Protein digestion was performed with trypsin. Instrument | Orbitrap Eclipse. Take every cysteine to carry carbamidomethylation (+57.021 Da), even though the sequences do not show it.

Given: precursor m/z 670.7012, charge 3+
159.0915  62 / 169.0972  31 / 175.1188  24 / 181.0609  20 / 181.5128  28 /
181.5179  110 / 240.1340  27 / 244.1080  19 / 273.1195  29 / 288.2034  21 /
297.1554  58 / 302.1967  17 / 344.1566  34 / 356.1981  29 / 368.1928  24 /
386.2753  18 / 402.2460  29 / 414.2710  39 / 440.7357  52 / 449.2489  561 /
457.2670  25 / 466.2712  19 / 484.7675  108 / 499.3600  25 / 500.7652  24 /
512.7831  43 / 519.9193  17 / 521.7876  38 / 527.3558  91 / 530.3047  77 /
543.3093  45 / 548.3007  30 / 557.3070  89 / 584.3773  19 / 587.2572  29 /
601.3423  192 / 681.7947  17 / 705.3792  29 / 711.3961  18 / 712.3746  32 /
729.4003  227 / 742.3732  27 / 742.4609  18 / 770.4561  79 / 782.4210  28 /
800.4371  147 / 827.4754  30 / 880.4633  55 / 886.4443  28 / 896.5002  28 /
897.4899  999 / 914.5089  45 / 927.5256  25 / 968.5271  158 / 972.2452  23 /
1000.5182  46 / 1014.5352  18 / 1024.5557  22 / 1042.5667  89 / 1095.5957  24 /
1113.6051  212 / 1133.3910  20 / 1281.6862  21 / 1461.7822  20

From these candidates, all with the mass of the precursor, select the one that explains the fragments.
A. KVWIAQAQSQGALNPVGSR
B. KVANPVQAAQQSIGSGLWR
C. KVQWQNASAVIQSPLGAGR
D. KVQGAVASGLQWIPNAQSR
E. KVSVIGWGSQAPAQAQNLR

Choose E, KVSVIGWGSQAPAQAQNLR.

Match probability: 0.99
Fragment annotation: 897.49 y8; 449.25 y8++; 729.40 y6; 1113.61 b11; 601.34 y5; 968.53 y9; 800.44 y7; 484.77 y9++; 527.36 b5; 1042.57 b10; 557.31 b11++; 770.46 b7; 530.30 y4; 159.09 immonium W; 297.16 internal QAP; 880.46 y8-NH3; 440.74 y8-NH3++; 914.51 b9; 512.78 b10-H2O++; 414.27 b4; 521.79 b10++; 344.16 internal GSQA; 712.37 y6-NH3; 169.10 internal AP; 548.30 b11-H2O++; 827.48 b8; 705.38 b14++; 402.25 y3; 273.12 internal GSQ; 896.50 b9-H2O; 240.13 internal APA; 742.37 y14++; 499.36 a5; 368.19 internal QAPA; 175.12 y1; 1095.60 b11-H2O; 1024.56 b10-H2O; 1281.69 b13; 288.20 y2; 584.38 b6; 244.11 internal GW; 386.28 a4; 742.46 a7